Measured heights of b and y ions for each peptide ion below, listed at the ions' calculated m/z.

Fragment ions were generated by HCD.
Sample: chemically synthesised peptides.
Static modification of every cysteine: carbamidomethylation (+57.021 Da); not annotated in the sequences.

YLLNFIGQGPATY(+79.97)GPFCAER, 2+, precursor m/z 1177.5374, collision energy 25
<pre>
175.119 = 9 = y(1)
277.155 = 9 = b(2)
375.199 = 15 = y(3)
651.350 = 55 = b(5)
764.434 = 30 = b(6)
779.350 = 14 = y(6)
836.372 = 43 = y(7)
852.366 = 12 = y(15)++
982.922 = 11 = y(17)++
1006.536 = 12 = b(9)
1079.402 = 13 = y(8)
1180.449 = 17 = y(9)
1348.539 = 69 = y(11)
1405.561 = 100 = y(12)
1590.641 = 98 = y(14)
1703.725 = 11 = y(15)
</pre>

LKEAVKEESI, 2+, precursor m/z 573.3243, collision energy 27
<pre>
132.102 = 6 = y(1)
219.134 = 15 = y(2)
242.186 = 41 = b(2)
348.177 = 1 = y(3)
371.229 = 16 = b(3)
442.266 = 6 = b(4)
464.261 = 5 = b(8)++
477.219 = 2 = y(4)
507.777 = 23 = b(9)++
516.782 = 61 = y(9)++
541.334 = 13 = b(5)
605.314 = 21 = y(5)
669.429 = 4 = b(6)
704.383 = 15 = y(6)
775.420 = 29 = y(7)
798.472 = 3 = b(7)
904.462 = 100 = y(8)
927.515 = 12 = b(8)
1014.547 = 6 = b(9)
1032.557 = 6 = y(9)
</pre>

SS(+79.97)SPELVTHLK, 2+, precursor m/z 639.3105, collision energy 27
<pre>
147.113 = 8 = y(1)
255.038 = 12 = b(2)
260.197 = 6 = y(2)
342.070 = 11 = b(3)
397.256 = 7 = y(3)
468.779 = 100 = y(8)++
498.303 = 25 = y(4)
512.295 = 21 = y(9)++
597.372 = 18 = y(5)
681.249 = 2 = b(6)
710.456 = 15 = y(6)
839.499 = 10 = y(7)
936.551 = 84 = y(8)
1023.583 = 4 = y(9)
1131.508 = 3 = b(10)
</pre>

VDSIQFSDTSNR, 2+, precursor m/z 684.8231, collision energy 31
<pre>
175.119 = 11 = y(1)
215.103 = 25 = b(2)
302.135 = 39 = b(3)
376.194 = 7 = y(3)
415.219 = 4 = b(4)
477.242 = 32 = y(4)
477.717 = 3 = y(8)++
543.277 = 3 = b(5)
592.269 = 13 = y(5)
679.301 = 59 = y(6)
826.369 = 100 = y(7)
954.428 = 94 = y(8)
1067.512 = 12 = y(9)
1154.544 = 17 = y(10)
1269.571 = 10 = y(11)
</pre>

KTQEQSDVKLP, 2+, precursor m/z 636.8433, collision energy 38
<pre>
116.071 = 100 = y(1)
229.155 = 55 = y(2)
230.150 = 10 = b(2)
358.208 = 10 = b(3)
487.251 = 14 = b(4)
579.312 = 21 = b(10)++
615.310 = 10 = b(5)
702.342 = 10 = b(6)
817.369 = 83 = b(7)
916.437 = 65 = b(8)
1044.532 = 14 = b(9)
</pre>

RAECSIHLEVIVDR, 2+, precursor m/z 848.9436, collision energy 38
<pre>
175.119 = 100 = y(1)
290.146 = 7 = y(2)
357.188 = 7 = b(3)
389.214 = 8 = y(3)
427.701 = 46 = b(7)++
484.243 = 13 = b(8)++
502.298 = 6 = y(4)
548.764 = 67 = b(9)++
598.298 = 28 = b(10)++
601.367 = 16 = y(5)
604.251 = 5 = b(5)
717.335 = 19 = b(6)
730.409 = 7 = y(6)
843.493 = 16 = y(7)
854.394 = 10 = b(7)
980.552 = 19 = y(8)
1096.520 = 7 = b(9)
1340.699 = 8 = y(11)
1522.768 = 21 = b(13)
1540.779 = 8 = y(13)
</pre>

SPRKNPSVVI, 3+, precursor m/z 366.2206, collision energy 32
<pre>
132.102 = 100 = y(1)
185.092 = 18 = b(2)
231.170 = 6 = y(2)
292.169 = 13 = b(5)++
340.696 = 10 = b(6)++
341.193 = 14 = b(3)
384.212 = 58 = b(7)++
433.746 = 46 = b(8)++
469.288 = 28 = b(4)
583.331 = 48 = b(5)
680.384 = 8 = b(6)
767.416 = 9 = b(7)
866.484 = 16 = b(8)
</pre>

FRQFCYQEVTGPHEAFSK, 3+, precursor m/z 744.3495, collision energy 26
<pre>
147.113 = 23 = y(1)
234.145 = 15 = y(2)
408.206 = 15 = y(7)++
436.717 = 23 = y(8)++
487.241 = 31 = y(9)++
515.732 = 31 = b(7)++
536.775 = 23 = y(10)++
579.304 = 8 = b(4)
580.253 = 62 = b(8)++
581.293 = 8 = y(5)
680.311 = 23 = b(10)++
718.352 = 8 = y(6)
739.334 = 46 = b(5)
815.405 = 31 = y(7)
825.878 = 8 = b(13)++
872.426 = 46 = y(8)
890.399 = 23 = b(14)++
902.398 = 31 = b(6)
925.918 = 15 = b(15)++
973.474 = 100 = y(9)
999.452 = 15 = b(16)++
1030.456 = 15 = b(7)
1042.968 = 15 = b(17)++
1072.542 = 31 = y(10)
1159.499 = 62 = b(8)
1201.585 = 23 = y(11)
1258.567 = 8 = b(9)
1359.615 = 8 = b(10)
1416.636 = 8 = b(11)
</pre>

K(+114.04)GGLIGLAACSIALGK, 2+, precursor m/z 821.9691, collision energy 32
<pre>
147.113 = 15 = y(1)
204.134 = 60 = y(2)
300.167 = 18 = b(2)
317.218 = 41 = y(3)
357.188 = 25 = b(3)
388.255 = 36 = y(4)
470.272 = 57 = b(4)
501.340 = 10 = y(5)
583.356 = 49 = b(5)
588.372 = 12 = y(6)
640.378 = 13 = b(6)
748.402 = 18 = y(7)
753.462 = 18 = b(7)
819.439 = 30 = y(8)
824.499 = 15 = b(8)
890.476 = 40 = y(9)
895.536 = 6 = b(9)
1003.560 = 16 = y(10)
1060.582 = 100 = y(11)
1142.599 = 8 = b(11)
1173.666 = 38 = y(12)
1326.720 = 12 = b(13)
1343.771 = 17 = y(14)
1400.793 = 14 = y(15)
</pre>

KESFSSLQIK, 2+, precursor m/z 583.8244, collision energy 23
<pre>
147.113 = 17 = y(1)
258.145 = 10 = b(2)
260.197 = 19 = y(2)
345.177 = 6 = b(3)
388.255 = 5 = y(3)
454.230 = 5 = b(8)++
492.245 = 5 = b(4)
501.340 = 3 = y(4)
510.772 = 4 = b(9)++
588.372 = 8 = y(5)
666.309 = 4 = b(6)
675.404 = 16 = y(6)
779.393 = 8 = b(7)
822.472 = 12 = y(7)
907.452 = 29 = b(8)
909.504 = 96 = y(8)
1020.536 = 35 = b(9)
1038.547 = 100 = y(9)
</pre>

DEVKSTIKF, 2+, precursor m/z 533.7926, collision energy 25
<pre>
166.086 = 38 = y(1)
245.077 = 69 = b(2)
294.181 = 46 = y(2)
344.145 = 15 = b(3)
411.758 = 54 = y(7)++
451.253 = 23 = b(8)++
476.279 = 23 = y(8)++
595.345 = 31 = y(5)
660.320 = 15 = b(6)
723.440 = 46 = y(6)
773.404 = 100 = b(7)
822.508 = 31 = y(7)
901.499 = 23 = b(8)
</pre>

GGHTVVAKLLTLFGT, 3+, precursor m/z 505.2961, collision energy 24
<pre>
120.066 = 67 = y(1)
177.087 = 85 = y(2)
252.109 = 16 = b(3)
324.155 = 23 = y(3)
353.157 = 13 = b(4)
375.716 = 9 = b(8)++
432.259 = 39 = b(9)++
437.239 = 3 = y(4)
452.225 = 23 = b(5)
488.801 = 48 = b(10)++
538.287 = 10 = y(5)
539.324 = 43 = b(11)++
551.294 = 30 = b(6)
595.866 = 100 = b(12)++
622.331 = 36 = b(7)
669.401 = 58 = b(13)++
697.911 = 23 = b(14)++
750.426 = 13 = b(8)
863.510 = 7 = b(9)
976.594 = 4 = b(10)
1077.641 = 3 = b(11)
1190.726 = 3 = b(12)
</pre>

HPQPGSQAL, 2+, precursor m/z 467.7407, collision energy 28
<pre>
132.102 = 56 = y(1)
203.139 = 45 = y(2)
230.619 = 2 = b(4)++
235.119 = 16 = b(2)
259.130 = 15 = b(5)++
302.646 = 12 = b(6)++
331.198 = 1 = y(3)
363.178 = 25 = b(3)
366.675 = 9 = b(7)++
402.193 = 20 = b(8)++
460.230 = 2 = b(4)
517.252 = 21 = b(5)
572.304 = 9 = y(6)
604.284 = 23 = b(6)
732.342 = 100 = b(7)
803.379 = 58 = b(8)
</pre>